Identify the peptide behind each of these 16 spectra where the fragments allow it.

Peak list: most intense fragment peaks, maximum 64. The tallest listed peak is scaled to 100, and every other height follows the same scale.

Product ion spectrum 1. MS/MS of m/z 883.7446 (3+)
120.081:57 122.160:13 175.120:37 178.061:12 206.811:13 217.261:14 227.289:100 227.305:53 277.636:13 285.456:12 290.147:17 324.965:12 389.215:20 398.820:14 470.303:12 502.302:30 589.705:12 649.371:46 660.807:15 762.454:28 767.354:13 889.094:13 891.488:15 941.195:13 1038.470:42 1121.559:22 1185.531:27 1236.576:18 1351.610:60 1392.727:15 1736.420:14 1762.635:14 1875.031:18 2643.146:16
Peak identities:
ion	m/z
y1 +R	175.120
y2 +D	290.147
y3 +V	389.215
y4 +I	502.302
y5 +F	649.371
y6 +L	762.454
y7 +E	891.488
y9 +DD	1121.559
y10 +D	1236.576
y11 +D	1351.610
b7	767.354
b10 +DVG	1038.470
b11 +F	1185.531
F immonium	120.081
Top hit: DGWLHTGDVGFIDDDDELFIVDR, probability 90%
Modifications: none
Matched intensity: 52%
Backbone bonds with an ion: 13 of 22
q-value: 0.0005
Neutral mass: 2648.212 Da

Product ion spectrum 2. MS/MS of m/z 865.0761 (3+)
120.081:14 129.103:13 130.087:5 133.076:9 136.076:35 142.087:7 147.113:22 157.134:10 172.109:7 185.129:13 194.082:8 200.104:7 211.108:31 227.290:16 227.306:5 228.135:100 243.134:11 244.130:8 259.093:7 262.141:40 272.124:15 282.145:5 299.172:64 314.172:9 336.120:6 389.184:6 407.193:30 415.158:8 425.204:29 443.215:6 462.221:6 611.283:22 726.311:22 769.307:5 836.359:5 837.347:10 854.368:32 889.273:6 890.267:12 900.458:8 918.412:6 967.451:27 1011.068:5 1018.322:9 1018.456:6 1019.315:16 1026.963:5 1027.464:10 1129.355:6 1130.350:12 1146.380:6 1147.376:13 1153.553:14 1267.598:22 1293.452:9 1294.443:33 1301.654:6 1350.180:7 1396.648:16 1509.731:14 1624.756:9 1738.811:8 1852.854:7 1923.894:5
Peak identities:
ion	m/z
y1 +K	147.113
y2 +D	262.141
y3 +Y	425.204
y4 +W	611.283
y5 +D	726.311
y6 +Q	854.368
y7 +I	967.451
y8 +K(+58.01)	1153.553
y9 +N	1267.598
y10 +E	1396.648
y11 +L	1509.731
y12 +D	1624.756
y13 +N	1738.811
y14 +N	1852.854
y15 +A	1923.894
y16++ +E	1026.963
b2 +VQ	228.135
b3 +A	299.172
y1-H2O	129.103
y1-NH3	130.087
y2-H2O	244.130
y3-H2O	407.193
y6-H2O	836.359
y6-NH3	837.347
y14-NH3++	918.412
y16-NH3++	1018.456
b2-NH3	211.108
b3-NH3	282.145
internal AL-CO	157.134
internal QA-CO	172.109
internal AL	185.129
internal QA	200.104
internal LE	243.134
internal EE	259.093
internal ALE	314.172
internal ANND	415.158
internal ALEE	443.215
Y immonium	136.076
y16++ isotope	1027.464
Top hit: VQALEEANNDLENK(+58.01)IQDWYDK, probability 75%; alternatively something unlisted, probability 25%
Neutral mass: 2592.206 Da

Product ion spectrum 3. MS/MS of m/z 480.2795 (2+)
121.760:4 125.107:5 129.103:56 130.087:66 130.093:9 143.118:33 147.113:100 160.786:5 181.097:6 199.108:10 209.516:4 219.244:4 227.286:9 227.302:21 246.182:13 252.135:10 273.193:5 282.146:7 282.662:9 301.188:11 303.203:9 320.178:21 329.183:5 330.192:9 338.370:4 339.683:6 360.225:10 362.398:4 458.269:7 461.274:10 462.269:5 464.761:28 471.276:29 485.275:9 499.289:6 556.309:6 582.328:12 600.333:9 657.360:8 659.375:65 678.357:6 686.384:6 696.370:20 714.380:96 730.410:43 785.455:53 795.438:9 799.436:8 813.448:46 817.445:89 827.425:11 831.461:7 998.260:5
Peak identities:
ion	m/z
y1 +K	147.113
y2 +V	246.182
y3 +G	303.203
y4 +G	360.225
y5 +T	461.274
y7 +PT	659.375
y7++	330.192
y8 +A	730.410
y9 +S	817.445
b3 +K(+14.02)SA	301.188
b5 +PT	499.289
b6 +T	600.333
b7 +G	657.360
b7++	329.183
b8 +G	714.380
b9 +V	813.448
y1-H2O	129.103
y1-NH3	130.087
y9-H2O	799.436
b6-H2O	582.328
b7-H2O++	320.178
b8-H2O	696.370
b9-H2O	795.438
a3	273.193
a8	686.384
a9	785.455
precursor-H2O++	471.276
internal PT-H2O	181.097
internal PT	199.108
Top hit: K(+14.02)SAPTTGGVK, probability 90%
Modifications: methylation on K1
Matched intensity: 79%
Backbone bonds with an ion: 8 of 9
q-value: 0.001
Neutral mass: 958.544 Da

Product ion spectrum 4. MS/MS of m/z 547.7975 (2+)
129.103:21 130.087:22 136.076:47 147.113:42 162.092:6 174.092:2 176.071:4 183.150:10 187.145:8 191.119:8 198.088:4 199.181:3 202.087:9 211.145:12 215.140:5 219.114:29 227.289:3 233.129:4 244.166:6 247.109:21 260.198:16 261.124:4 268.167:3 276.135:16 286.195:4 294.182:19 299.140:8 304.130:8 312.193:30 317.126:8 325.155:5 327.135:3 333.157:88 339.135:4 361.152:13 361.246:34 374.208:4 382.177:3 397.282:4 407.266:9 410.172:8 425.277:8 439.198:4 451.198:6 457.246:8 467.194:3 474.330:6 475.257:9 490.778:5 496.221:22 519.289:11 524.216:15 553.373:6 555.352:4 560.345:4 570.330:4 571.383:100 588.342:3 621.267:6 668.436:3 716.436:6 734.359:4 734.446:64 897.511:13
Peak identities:
ion	m/z
y1 +K	147.113
y2 +I	260.198
y3 +T	361.246
y4 +I	474.330
y5 +P	571.383
y5++	286.195
y6 +Y	734.446
y7 +Y	897.511
y8++ +T(-18.01)	490.778
y9++ +G	519.289
b3 +GGT(-18.01)	198.088
b4 +Y	361.152
b5 +Y	524.216
b6 +P	621.267
b7 +I	734.359
y1-H2O	129.103
y1-NH3	130.087
y5-H2O	553.373
y6-H2O	716.436
a4	333.157
a5	496.221
internal PI-CO	183.150
internal IT-CO	187.145
internal PI	211.145
internal IT	215.140
internal T(-18.01)Y-CO	219.114
internal YP-CO	233.129
internal T(-18.01)Y	247.109
internal YP	261.124
internal PIT-H2O	294.182
internal YY-CO	299.140
internal GT(-18.01)Y	304.130
internal PIT	312.193
internal YY	327.135
internal YPI	374.208
internal T(-18.01)YY	410.172
internal PITI	425.277
internal GT(-18.01)YY	467.194
internal YPIT	475.257
Y immonium	136.076
Top hit: GGT(-18.01)YYPITIK, probability 90%
Modifications: dehydration on T3
Matched intensity: 85%
Backbone bonds with an ion: 9 of 9
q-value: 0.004
Neutral mass: 1093.580 Da

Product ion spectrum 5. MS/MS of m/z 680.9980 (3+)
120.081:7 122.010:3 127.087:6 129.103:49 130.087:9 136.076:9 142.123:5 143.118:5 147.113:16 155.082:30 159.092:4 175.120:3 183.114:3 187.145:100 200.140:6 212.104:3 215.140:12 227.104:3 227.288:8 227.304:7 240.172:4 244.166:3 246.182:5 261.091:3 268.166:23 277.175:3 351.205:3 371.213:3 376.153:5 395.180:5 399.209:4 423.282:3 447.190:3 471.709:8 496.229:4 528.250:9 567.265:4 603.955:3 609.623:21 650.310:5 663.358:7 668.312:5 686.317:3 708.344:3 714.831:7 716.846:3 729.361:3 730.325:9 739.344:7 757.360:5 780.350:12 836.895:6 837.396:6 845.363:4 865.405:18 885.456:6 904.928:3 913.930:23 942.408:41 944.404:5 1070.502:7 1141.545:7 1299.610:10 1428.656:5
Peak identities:
ion	m/z
y1 +K	147.113
y2 +V	246.182
y3 +C(+45.99)	395.180
y4 +T	496.229
y5 +A	567.265
y6 +Y	730.325
y7 +D	845.363
y8 +P	942.408
y8++	471.709
y9 +K	1070.502
y10 +A	1141.545
y12 +GT	1299.610
y12++	650.310
y13 +E	1428.656
y13++	714.831
y14++ +M	780.350
y15++ +L	836.895
y16++ +G	865.405
y17++ +P	913.930
y17+++	609.623
b2 +TI	215.140
y1-H2O	129.103
y1-NH3	130.087
y17-H2O++	904.928
b4-H2O	351.205
b14-NH3++	729.361
a2	187.145
internal PG-CO	127.087
internal PG	155.082
internal AK	200.140
internal ME	261.091
internal IPG	268.166
internal PDY	376.153
internal PGLM	399.209
internal PDYA	447.190
internal PGLME	528.250
Y immonium	136.076
y15++ isotope	837.396
Top hit: TIPGLMEGTAKPDYATC(+45.99)VK, probability 99%
Modifications: methylthio (MMTS) blocking on C17
Matched intensity: 82%
Backbone bonds with an ion: 16 of 18
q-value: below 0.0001
Neutral mass: 2039.972 Da

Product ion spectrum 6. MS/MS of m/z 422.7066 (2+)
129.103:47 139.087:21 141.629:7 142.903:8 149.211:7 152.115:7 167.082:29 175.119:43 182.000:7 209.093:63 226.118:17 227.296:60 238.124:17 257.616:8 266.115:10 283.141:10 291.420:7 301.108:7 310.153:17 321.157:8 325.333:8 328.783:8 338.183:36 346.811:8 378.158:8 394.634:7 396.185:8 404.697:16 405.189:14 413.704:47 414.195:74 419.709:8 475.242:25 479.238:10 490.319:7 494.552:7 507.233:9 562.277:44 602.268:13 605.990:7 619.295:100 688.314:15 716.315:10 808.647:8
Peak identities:
ion	m/z
y1 +R	175.119
y2 +Y	338.183
y3 +H	475.242
y4 +S	562.277
y5 +G	619.295
y5++	310.153
y6 +N(-17.03)	716.315
b2 +KN(-17.03)	226.118
b3 +G	283.141
b5 +SH	507.233
y2-NH3	321.157
y5-NH3	602.268
b2-NH3	209.093
b3-NH3	266.115
a5	479.238
precursor-H2O++	413.704
precursor-NH3++	414.195
Top hit: KN(-17.03)GSHYR, probability 70%; alternatively something unlisted, probability 30%
Neutral mass: 843.399 Da

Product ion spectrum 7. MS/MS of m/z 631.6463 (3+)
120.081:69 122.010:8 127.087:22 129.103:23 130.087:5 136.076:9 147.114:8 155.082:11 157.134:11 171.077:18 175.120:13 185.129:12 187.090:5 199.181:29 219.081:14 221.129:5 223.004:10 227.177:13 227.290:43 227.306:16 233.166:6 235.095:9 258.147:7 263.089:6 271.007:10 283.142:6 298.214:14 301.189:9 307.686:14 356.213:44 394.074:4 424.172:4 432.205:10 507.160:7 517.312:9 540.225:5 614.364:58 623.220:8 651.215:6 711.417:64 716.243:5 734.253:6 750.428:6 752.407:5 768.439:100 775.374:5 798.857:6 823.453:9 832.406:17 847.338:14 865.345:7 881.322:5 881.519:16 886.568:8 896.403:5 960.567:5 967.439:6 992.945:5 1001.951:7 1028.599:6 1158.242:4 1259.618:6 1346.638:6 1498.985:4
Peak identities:
ion	m/z
y1 +R	175.120
y5	517.312
y6 +P	614.364
y6++	307.686
y7 +P	711.417
y7++	356.213
y8 +G	768.439
y9 +I	881.519
y10 +F	1028.599
b2 +LC(+45.99)	263.089
b4 +ED	507.160
b6 +SG	651.215
b8 +LT	865.345
y8-H2O	750.428
b8-H2O	847.338
a2	235.095
a6	623.220
internal GP-CO	127.087
internal GP	155.082
internal AI-CO	157.134
internal AI	185.129
internal SGL	258.147
internal C(+45.99)ED	394.074
F immonium	120.081
Top hit: LC(+45.99)EDSGLTFIGPPASAIR, probability 99%
Modifications: methylthio (MMTS) blocking on C2
Matched intensity: 58%
Backbone bonds with an ion: 10 of 17
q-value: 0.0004
Neutral mass: 1891.917 Da

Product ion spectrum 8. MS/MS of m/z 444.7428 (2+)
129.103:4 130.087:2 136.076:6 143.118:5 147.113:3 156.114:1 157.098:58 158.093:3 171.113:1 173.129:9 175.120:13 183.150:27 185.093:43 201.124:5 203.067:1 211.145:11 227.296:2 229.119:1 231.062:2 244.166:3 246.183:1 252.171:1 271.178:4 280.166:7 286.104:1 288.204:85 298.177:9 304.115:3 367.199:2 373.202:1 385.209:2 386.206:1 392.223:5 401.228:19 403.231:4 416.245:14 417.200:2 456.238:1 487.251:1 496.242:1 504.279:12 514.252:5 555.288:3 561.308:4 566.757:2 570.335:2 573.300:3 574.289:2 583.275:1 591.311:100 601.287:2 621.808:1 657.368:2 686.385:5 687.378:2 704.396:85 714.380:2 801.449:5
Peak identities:
ion	m/z
y1 +R	175.120
y2 +L	288.204
y3 +D	403.231
y4 +T	504.279
y5 +S	591.311
y6 +L	704.396
y7 +P	801.449
y7++	401.228
b2 +SP	185.093
b3 +L	298.177
b4 +S	385.209
b6 +TD	601.287
y1-NH3	158.093
y2-NH3	271.178
y3-NH3	386.206
y4-NH3	487.251
y5-H2O	573.300
y5-NH3	574.289
y6-H2O	686.385
y7-H2O++	392.223
b3-H2O	280.166
b4-H2O	367.199
b6-H2O	583.275
a2	157.098
internal LS-CO	173.129
internal PL-CO	183.150
internal LS	201.124
internal PL	211.145
internal DL	229.119
internal STD-H2O	286.104
internal STD	304.115
internal LSTD	417.200
internal PLSTD	514.252
Top hit: SPLSTDLR, probability 99%
Modifications: none
Matched intensity: 89%
Backbone bonds with an ion: 7 of 7
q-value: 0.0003
Species: Arabidopsis thaliana
Neutral mass: 887.471 Da

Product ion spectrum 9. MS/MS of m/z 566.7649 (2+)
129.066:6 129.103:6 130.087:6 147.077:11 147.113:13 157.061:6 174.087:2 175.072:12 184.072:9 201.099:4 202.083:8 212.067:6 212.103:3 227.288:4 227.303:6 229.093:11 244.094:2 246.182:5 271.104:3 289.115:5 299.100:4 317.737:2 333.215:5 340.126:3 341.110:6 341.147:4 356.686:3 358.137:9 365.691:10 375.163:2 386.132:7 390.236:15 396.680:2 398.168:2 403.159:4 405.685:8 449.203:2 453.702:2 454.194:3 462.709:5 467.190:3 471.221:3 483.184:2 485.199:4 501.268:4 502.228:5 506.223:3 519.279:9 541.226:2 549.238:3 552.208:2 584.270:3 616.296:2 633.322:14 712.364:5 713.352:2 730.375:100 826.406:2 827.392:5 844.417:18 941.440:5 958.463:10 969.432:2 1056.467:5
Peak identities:
ion	m/z
y1 +K	147.113
y2 +V	246.182
y3 +S	333.215
y4 +G	390.236
y5 +E	519.279
y6 +N	633.322
y7 +P	730.375
y7++	365.691
y8 +N	844.417
y9 +N	958.463
b2 +SS	175.072
b3 +N	289.115
b4 +N	403.159
y1-H2O	129.103
y1-NH3	130.087
y5-H2O	501.268
y6-NH3	616.296
y7-H2O	712.364
y7-NH3	713.352
y7-H2O++	356.686
y8-H2O	826.406
y8-NH3	827.392
y9-NH3	941.440
y9-NH3++	471.221
b2-H2O	157.061
b3-H2O	271.104
b4-NH3	386.132
b5-NH3	483.184
a2	147.077
a4	375.163
internal SN-CO	174.087
internal SN-H2O	184.072
internal NN-CO	201.099
internal SN	202.083
internal NP	212.103
internal NN	229.093
internal NE	244.094
internal PNE	341.147
internal PNEG	398.168
internal PNEGS	485.199
internal PNEGSV	584.270
Top hit: SSNNPNEGSVK, probability 99%
Modifications: none
Matched intensity: 79%
Backbone bonds with an ion: 9 of 10
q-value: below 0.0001
Neutral mass: 1131.515 Da

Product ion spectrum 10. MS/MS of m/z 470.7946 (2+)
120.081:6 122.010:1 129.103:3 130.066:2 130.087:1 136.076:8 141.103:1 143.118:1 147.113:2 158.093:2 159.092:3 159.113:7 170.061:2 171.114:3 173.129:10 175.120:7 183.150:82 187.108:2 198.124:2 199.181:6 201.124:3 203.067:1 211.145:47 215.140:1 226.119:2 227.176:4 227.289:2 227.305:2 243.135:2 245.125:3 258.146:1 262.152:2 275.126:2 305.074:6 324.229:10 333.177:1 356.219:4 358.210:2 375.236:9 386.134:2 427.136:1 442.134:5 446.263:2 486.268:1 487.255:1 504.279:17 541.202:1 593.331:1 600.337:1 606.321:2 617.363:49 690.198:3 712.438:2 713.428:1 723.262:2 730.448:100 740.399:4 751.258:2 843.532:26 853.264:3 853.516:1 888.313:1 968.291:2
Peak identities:
ion	m/z
y1 +R	175.120
y2 +S	262.152
y3 +L	375.236
y4 +E	504.279
y5 +I	617.363
y6 +I	730.448
y7 +I	843.532
b2 +PI	211.145
b3 +I	324.229
y1-NH3	158.093
y2-NH3	245.125
y3-NH3	358.210
y4-H2O	486.268
y4-NH3	487.255
y5-NH3	600.337
y6-H2O	712.438
y6-NH3	713.428
a2	183.150
internal LS-CO	173.129
internal II-CO	199.181
internal LS	201.124
internal IE-CO	215.140
internal II	227.176
internal IE	243.135
internal IIE	356.219
Top hit: PIIIELSR, probability 99%
Modifications: none
Matched intensity: 81%
Backbone bonds with an ion: 7 of 7
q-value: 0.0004
Neutral mass: 939.575 Da

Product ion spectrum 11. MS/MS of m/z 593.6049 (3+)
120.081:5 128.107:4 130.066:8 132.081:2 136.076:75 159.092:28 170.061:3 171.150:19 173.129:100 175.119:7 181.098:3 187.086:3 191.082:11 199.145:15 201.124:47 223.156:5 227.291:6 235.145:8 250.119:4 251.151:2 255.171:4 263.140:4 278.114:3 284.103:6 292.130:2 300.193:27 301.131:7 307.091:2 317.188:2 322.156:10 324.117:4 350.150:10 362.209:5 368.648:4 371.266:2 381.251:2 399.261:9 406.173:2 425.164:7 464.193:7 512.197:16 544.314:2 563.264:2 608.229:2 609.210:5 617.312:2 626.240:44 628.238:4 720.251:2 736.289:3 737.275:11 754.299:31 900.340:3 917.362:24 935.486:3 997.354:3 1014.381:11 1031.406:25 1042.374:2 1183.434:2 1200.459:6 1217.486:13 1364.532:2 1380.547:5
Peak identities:
ion	m/z
y1 +R	175.119
y2 +C(+45.99)	324.117
y3 +T	425.164
y4 +S	512.197
y5 +N	626.240
y6 +Q	754.299
y7 +Y	917.362
y8 +N	1031.406
y9 +W	1217.486
y10 +Y	1380.547
b2 +SI	201.124
b3 +V	300.193
b4 +V	399.261
y2-NH3	307.091
y5-H2O	608.229
y5-NH3	609.210
y6-H2O	736.289
y6-NH3	737.275
y6-H2O++	368.648
y7-NH3	900.340
y8-NH3	1014.381
y9-NH3	1200.459
b4-H2O	381.251
b5-H2O	544.314
a2	173.129
a4	371.266
internal VV-CO	171.150
internal VV	199.145
internal VY-CO	235.145
internal NY-CO	250.119
internal VY	263.140
internal NY	278.114
internal YQ	292.130
internal WN	301.131
internal YW-CO	322.156
internal YW	350.150
internal VVY	362.209
internal NYQ	406.173
internal YWN	464.193
internal VYWN	563.264
Y immonium	136.076
W immonium	159.092
Top hit: SIVVYWNYQNSTC(+45.99)R, probability 99%
Modifications: methylthio (MMTS) blocking on C13
Matched intensity: 88%
Backbone bonds with an ion: 12 of 13
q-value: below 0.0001
Species: Achromobacter lyticus
Neutral mass: 1777.793 Da

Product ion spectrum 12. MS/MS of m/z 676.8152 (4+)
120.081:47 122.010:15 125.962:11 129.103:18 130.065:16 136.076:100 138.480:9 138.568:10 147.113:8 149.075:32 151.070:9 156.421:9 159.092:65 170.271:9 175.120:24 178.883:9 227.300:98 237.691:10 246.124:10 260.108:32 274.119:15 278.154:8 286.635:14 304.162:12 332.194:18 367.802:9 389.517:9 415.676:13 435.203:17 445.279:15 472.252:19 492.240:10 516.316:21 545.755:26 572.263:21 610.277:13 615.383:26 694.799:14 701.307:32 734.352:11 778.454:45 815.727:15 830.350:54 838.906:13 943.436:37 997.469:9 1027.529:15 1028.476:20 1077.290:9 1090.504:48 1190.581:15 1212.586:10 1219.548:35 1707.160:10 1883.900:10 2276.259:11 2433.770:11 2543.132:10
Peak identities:
ion	m/z
y1 +R	175.120
y2 +E	304.162
y3 +M	435.203
y4 +H	572.263
y4++	286.635
y5 +E	701.307
y6 +E	830.350
y6++	415.676
y7 +L	943.436
y8 +F	1090.504
y8++	545.755
y9 +E	1219.548
y9++	610.277
y19+++	815.727
b2 +MQ	260.108
b8	1028.476
y10-NH3++	694.799
b12-H2O++	734.352
internal SW-CO	246.124
internal SW	274.119
F immonium	120.081
W immonium	159.092
Top hit: MQW(+31.99)HRSGLLASWEFLEEHMER, probability 75%; alternatively M(+31.99)QWHRSGLLASWEFLEEHMER, probability 5%; alternatively something unlisted, probability 20%
The fragments leave the site open.
Neutral mass: 2703.232 Da

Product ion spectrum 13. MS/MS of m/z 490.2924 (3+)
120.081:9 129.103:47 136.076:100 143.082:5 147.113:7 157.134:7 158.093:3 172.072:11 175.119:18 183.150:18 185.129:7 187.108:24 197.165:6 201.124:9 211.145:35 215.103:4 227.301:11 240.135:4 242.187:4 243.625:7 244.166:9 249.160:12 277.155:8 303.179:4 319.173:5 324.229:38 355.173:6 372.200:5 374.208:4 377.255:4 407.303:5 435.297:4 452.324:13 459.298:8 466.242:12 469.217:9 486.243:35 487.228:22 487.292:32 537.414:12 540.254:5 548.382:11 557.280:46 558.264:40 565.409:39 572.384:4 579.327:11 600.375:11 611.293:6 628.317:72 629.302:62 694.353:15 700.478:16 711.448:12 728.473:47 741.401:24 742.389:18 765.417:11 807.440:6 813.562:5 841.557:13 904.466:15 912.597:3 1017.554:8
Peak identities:
ion	m/z
y1 +R	175.119
y3 +GA	303.179
y4 +S(-18.01)	372.200
y5 +N	486.243
y5++	243.625
y6 +A	557.280
y7 +A	628.317
y8 +L	741.401
y9 +Y	904.466
y10 +I	1017.554
b2 +KL	242.187
b4 +PL	452.324
b5 +I	565.409
b6 +Y	728.473
b7 +L	841.557
b8 +A	912.597
y1-NH3	158.093
y4-NH3	355.173
y5-NH3	469.217
y6-NH3	540.254
y7-NH3	611.293
b4-NH3	435.297
b5-NH3	548.382
b6-NH3	711.448
a5	537.414
a6	700.478
a7	813.562
internal AA	143.082
internal LA-CO	157.134
internal LP-CO	183.150
internal LA	185.129
internal LP	211.145
internal IY-CO	249.160
internal IY	277.155
internal LPL	324.229
internal PLIY	487.292
internal PLIYL	600.375
Y immonium	136.076
Top hit: KLPLIYLAANS(-18.01)GAR, probability 90%
Modifications: dehydration on S11
Matched intensity: 66%
Backbone bonds with an ion: 10 of 13
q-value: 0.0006
Neutral mass: 1467.855 Da

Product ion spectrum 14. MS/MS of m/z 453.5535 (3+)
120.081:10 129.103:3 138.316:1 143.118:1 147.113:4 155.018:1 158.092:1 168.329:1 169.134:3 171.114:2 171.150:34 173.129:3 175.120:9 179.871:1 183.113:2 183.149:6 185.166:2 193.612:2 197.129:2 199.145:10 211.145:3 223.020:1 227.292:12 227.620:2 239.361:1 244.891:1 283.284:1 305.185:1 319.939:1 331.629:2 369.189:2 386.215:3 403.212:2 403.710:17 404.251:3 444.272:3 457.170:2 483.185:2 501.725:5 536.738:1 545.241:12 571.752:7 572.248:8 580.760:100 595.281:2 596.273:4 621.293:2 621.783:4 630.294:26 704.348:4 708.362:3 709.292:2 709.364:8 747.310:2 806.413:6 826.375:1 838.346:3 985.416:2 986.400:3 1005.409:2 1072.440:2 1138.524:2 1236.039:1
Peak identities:
ion	m/z
y1 +R	175.120
y3 +PN	386.215
y3++	193.612
y6 +GNF	704.348
y8++ +FE(+21.98)	501.725
y9++ +S	545.241
y10++ +A	580.760
y11++ +V	630.294
b2 +VV	199.145
b8	826.375
y1-NH3	158.092
y3-NH3	369.189
y7-NH3	838.346
y8-NH3	985.416
y9-NH3	1072.440
y10-H2O++	571.752
y10-NH3++	572.248
y11-H2O++	621.293
y11-NH3++	621.783
a2	171.150
internal VA-CO	143.118
internal VA	171.114
internal ASFE(+21.98)	457.170
F immonium	120.081
Top hit: VVASFEGNFPNR with a sodium ion in place of a proton (+21.982 Da) (unlocalised), probability 90%
Neutral mass: 1357.639 Da

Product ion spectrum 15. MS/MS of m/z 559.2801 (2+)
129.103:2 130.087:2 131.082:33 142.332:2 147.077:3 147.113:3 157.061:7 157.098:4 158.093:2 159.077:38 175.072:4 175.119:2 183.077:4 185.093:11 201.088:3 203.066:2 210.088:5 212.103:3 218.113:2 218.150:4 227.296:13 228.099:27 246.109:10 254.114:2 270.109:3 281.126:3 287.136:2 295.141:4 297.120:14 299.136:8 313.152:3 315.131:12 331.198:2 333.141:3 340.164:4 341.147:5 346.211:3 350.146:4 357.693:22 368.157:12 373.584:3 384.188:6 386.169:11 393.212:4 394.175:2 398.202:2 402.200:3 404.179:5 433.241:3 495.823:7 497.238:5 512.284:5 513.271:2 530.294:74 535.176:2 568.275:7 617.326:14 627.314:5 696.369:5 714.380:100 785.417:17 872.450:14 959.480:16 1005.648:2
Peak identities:
ion	m/z
y1 +K	147.113
y2 +A	218.150
y3 +Q	346.211
y4 +S	433.241
y5 +P	530.294
y6 +S	617.326
y7 +P	714.380
y7++	357.693
y8 +A	785.417
y8++	393.212
y9 +S	872.450
y10 +S	959.480
b2 +SA	159.077
b3 +S	246.109
b4 +S	333.141
b5 +A	404.179
y1-H2O	129.103
y1-NH3	130.087
y5-H2O	512.284
y5-NH3	513.271
y7-H2O	696.369
b3-H2O	228.099
b4-H2O	315.131
b5-H2O	386.169
a2	131.082
a3	218.113
internal SS-CO	147.077
internal SS-H2O	157.061
internal PS-CO	157.098
internal SS	175.072
internal PS	185.093
internal SQA	287.136
internal PSQ-H2O	295.141
internal PSQ	313.152
internal PSQA	384.188
internal PSPSQ	497.238
internal PSPSQA	568.275
Top hit: SASSAPSPSQAK, probability 99%
Modifications: none
Matched intensity: 81%
Backbone bonds with an ion: 10 of 11
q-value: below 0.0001
Neutral mass: 1116.546 Da

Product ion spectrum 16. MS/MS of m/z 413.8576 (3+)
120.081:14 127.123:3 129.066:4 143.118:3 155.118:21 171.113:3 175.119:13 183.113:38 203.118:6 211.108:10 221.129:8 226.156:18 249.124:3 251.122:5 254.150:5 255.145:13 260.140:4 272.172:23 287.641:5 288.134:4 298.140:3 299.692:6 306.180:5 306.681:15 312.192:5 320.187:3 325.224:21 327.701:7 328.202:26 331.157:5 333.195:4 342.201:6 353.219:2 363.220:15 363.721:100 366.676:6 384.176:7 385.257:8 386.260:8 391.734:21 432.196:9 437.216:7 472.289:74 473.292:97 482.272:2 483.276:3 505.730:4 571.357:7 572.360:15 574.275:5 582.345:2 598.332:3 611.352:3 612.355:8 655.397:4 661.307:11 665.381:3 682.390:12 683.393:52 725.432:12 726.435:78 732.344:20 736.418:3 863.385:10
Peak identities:
ion	m/z
y1 +R	175.119
y3 +FD	437.216
y4 +H	574.275
y4++	287.641
y5 +S	661.307
y5++	331.157
y6 +A	732.344
y6++	366.676
y7 +M	863.385
y7++	432.196
y8++ +F	505.730
b2 +AG	129.066
F immonium	120.081
Top hit: AGTFMASHFDR, probability 90%
Modifications: none
Matched intensity: 12%
Backbone bonds with an ion: 8 of 10
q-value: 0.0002
Neutral mass: 1238.551 Da

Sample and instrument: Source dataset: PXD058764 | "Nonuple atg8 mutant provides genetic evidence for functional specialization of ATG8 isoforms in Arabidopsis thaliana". The sample was obtained from Arabidopsis thaliana. Sample conditions: strain: Col-0; material: seedlings, 7-day-old; extract: streptavidin pull-down of biotinylated proteins, on-bead trypsin digest. Digestion: trypsin. Acquisition details: instrument Orbitrap Exploris 480, fragmentation HCD.